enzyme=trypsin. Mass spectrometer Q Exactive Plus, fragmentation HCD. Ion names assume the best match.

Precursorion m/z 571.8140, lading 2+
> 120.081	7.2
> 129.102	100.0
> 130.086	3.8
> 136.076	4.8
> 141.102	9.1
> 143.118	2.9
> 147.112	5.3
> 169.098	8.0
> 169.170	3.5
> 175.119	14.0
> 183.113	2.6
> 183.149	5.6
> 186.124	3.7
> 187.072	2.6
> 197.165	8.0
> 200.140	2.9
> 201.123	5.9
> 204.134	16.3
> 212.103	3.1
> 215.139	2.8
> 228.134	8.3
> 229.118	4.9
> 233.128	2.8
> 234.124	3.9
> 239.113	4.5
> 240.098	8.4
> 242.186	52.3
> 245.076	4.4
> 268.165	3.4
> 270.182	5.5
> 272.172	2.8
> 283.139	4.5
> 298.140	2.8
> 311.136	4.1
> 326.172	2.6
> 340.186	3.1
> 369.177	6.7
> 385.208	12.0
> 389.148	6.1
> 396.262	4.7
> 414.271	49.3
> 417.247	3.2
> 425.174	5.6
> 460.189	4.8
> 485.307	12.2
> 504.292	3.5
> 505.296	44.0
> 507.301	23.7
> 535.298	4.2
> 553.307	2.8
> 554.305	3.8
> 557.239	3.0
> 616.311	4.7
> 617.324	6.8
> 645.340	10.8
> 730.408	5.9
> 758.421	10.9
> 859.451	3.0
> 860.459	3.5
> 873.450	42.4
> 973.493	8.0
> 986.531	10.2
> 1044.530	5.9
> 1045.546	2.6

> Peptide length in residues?
The peptide is 10 residues long.

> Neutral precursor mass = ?
Applying (m/z − 1.00728) × 2 yields 1141.613 Da.

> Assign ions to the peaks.
ion	m/z
y1	147.112
y2	204.134
y4	414.271
y5	485.307
y6	645.340
y7	758.421
y8	873.450
y9	986.531
b2	270.182
b3	385.208
y1-NH3	130.086
y2-H2O	186.124
y4-H2O	396.262
a1	129.102
a2	242.186
internal-AP-CO	141.102
internal-AP	169.098
internal-ID-CO	201.123
internal-ID	229.118
internal-PIG	268.165
internal-DLC[Carbamidomethyl]	389.148
internal-DLC[Carbamidomethyl]A	460.189

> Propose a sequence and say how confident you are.
1. [Carbamidomethyl]-VIDLC[Carbamidomethyl]APIGK (prob. 90%)

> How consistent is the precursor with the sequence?
Error in ppm: -2.7 (calculated m/z 571.8155).